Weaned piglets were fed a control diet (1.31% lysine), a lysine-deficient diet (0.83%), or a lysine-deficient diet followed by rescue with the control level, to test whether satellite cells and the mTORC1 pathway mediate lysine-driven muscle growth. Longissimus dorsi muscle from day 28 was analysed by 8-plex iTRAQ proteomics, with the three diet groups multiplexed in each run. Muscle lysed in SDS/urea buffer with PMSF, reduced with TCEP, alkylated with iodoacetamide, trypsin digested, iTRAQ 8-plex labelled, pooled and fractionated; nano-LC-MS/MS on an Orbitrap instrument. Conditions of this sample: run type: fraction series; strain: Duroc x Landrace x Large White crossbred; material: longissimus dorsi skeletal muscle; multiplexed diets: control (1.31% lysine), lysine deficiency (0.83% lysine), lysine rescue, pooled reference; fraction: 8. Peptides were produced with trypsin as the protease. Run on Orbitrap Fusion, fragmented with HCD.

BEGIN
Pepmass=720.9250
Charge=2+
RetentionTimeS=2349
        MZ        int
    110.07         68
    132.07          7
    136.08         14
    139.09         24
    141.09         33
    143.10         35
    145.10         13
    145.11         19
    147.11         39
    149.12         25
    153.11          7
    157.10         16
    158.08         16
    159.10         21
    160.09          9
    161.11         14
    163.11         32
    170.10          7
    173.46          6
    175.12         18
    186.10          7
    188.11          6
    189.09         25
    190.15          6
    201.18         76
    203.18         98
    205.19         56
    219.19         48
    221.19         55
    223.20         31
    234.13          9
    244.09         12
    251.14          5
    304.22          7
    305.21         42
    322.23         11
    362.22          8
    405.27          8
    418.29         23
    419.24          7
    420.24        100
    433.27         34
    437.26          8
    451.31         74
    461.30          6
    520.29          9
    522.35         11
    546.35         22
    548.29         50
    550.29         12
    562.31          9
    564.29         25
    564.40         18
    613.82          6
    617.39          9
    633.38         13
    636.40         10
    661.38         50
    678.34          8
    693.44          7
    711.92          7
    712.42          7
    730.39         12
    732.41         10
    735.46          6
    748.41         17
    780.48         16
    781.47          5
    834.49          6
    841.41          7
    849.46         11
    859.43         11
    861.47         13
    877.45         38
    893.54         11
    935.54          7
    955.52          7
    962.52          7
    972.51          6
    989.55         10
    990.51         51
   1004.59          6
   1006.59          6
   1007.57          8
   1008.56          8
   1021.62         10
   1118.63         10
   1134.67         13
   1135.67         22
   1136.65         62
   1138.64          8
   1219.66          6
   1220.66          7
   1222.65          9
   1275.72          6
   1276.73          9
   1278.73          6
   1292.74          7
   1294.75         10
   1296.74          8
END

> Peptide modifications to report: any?
Yes, this peptide carries an iTRAQ 8-plex tag on the N-terminus and an iTRAQ 8-plex tag on K7.

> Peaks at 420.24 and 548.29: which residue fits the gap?
Subtraction gives 128.05, which matches the residue mass of glutamine (Q) (128.06).

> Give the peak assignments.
{"305.21": "cleaved tag", "420.24": "b1", "451.31": "y1", "520.29": "a2", "548.29": "b2", "564.40": "y2", "633.38": "a3", "661.38": "b3", "693.44": "y3", "711.92": "precursor-H2O²⁺", "712.42": "precursor-NH3²⁺", "730.39": "b4-H2O", "748.41": "b4", "780.48": "y4", "849.46": "a5", "859.43": "b5-H2O", "877.45": "b5", "893.54": "y5", "972.51": "b6-H2O", "1004.59": "y6-NH3", "1021.62": "y6"}

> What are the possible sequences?
(+304.21)-DQLSELK(+304.21)
Est. probability: 99%

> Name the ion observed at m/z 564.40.
Peak at m/z 564.40, assigned y2: the last 2 residues (LK), charge 1+.